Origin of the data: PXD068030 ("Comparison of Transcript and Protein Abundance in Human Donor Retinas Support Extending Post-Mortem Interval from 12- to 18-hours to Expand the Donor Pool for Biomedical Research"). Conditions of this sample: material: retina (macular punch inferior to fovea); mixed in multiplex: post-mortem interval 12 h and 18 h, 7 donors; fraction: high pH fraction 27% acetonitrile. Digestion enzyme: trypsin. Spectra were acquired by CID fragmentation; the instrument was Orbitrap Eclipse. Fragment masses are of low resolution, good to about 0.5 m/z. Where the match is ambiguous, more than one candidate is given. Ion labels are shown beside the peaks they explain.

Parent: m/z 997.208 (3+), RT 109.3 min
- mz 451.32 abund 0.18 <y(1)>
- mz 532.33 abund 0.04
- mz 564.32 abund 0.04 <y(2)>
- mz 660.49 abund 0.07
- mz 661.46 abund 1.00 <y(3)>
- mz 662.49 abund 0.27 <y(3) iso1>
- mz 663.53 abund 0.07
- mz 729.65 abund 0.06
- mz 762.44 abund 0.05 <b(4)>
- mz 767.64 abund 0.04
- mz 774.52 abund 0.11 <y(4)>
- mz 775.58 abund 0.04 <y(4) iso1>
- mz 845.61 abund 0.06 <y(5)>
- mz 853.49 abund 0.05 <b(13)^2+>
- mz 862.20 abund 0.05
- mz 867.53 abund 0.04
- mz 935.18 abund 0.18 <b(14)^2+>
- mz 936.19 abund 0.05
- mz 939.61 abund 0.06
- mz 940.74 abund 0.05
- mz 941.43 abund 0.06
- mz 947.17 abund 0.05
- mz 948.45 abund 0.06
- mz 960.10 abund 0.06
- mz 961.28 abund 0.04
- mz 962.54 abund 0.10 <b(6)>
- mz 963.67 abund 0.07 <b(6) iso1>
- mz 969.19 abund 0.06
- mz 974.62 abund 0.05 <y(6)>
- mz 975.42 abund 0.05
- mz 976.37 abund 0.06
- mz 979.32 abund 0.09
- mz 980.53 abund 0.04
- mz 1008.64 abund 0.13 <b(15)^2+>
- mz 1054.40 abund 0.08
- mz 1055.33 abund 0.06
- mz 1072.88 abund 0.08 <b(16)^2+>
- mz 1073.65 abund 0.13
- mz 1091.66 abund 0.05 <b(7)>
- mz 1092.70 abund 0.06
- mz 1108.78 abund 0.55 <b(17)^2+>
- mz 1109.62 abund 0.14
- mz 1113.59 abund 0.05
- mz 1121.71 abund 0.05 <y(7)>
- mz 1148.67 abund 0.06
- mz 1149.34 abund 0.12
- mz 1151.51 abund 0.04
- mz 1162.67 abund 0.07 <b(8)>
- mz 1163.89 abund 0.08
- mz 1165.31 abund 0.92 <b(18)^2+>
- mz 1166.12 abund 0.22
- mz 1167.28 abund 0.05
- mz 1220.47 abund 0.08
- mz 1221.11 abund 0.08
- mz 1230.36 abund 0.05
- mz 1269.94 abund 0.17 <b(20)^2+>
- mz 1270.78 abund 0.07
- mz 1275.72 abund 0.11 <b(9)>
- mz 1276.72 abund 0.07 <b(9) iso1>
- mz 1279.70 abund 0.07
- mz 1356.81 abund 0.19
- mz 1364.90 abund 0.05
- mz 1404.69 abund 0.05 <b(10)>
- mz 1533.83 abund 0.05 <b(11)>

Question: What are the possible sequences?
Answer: (tmtpro)-VNLMTVEALEEGDYFEAIPLK(tmtpro)
Assignment confidence: 99%
Runners-up: none found